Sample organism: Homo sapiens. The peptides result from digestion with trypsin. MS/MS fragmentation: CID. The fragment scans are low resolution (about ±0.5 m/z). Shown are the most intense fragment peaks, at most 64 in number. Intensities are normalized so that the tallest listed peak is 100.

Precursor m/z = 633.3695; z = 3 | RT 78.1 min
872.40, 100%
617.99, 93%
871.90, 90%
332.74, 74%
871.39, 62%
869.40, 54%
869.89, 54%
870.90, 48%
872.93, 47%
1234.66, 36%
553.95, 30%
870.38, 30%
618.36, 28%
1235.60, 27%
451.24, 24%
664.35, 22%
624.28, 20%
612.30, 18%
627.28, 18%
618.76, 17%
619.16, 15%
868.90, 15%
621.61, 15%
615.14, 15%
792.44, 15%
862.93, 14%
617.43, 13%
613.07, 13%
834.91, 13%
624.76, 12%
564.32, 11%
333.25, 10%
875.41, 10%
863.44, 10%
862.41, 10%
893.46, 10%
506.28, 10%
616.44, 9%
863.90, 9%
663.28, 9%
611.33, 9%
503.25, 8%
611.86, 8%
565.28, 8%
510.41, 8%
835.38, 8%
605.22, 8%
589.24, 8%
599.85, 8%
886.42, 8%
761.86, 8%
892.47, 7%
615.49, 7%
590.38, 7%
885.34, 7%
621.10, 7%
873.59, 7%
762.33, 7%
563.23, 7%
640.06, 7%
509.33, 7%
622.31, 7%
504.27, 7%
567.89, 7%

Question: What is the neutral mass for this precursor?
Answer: The neutral mass is 1897.087 Da, from (m/z − 1.00728) × 3.

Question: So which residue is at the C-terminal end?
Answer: The residue is arginine (R).

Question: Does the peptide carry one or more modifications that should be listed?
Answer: Yes. The peptide carries the following: a TMTpro tag on the N-terminus and a TMTpro tag on K10.

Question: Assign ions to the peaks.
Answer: y3+ at 664.35; y3++ at 332.74; y5+ at 892.47; y6++ at 503.25; y7++ at 553.95; y10++ at 761.86; b3+ at 663.28; b4+ at 792.44; b5+ at 893.46; b8+ at 1234.66; b8++ at 617.99; b10++ at 862.93; b5-H2O+ or y5-NH3+ at 875.41; precursor-H2O+++ at 627.28

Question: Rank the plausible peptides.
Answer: (tmtpro)-ATWETILDGK(tmtpro)R 0.99

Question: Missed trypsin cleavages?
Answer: Uncut after K10; total 1.

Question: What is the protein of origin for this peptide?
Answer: Polycomb protein SUZ12 (SUZ12, Q15022), residues 332 to 342.

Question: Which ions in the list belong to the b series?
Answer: b3, b4, b5, b8 and b10.